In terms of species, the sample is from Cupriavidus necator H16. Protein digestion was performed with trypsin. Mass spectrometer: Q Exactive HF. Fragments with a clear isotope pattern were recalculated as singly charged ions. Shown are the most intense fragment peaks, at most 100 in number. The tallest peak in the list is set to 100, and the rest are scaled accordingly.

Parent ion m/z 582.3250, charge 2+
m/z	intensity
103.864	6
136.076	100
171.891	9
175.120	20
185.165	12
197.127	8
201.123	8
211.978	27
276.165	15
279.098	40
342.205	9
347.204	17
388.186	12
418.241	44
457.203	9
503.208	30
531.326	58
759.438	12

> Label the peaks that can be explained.
  136.076 imm. Y
  175.120 y1
  276.165 y2
  279.098 int YD
  342.205 int DIL
  347.204 y3
  388.186 b3-17
  418.241 y4
  531.326 y5
  759.438 y7

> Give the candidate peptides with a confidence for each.
#1 QLYDILAATR | almost certain, 99%

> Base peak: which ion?
m/z 136.076 is assigned as imm. Y, that is, the immonium ion of tyrosine.

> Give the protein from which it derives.
Phasin (PHA-granule associated protein) (phaP4, Q0JZM1), residues 86 to 95.

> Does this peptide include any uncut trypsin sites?
No missed cleavages.

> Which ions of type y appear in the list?
y1, y2, y3, y4, y5 and y7.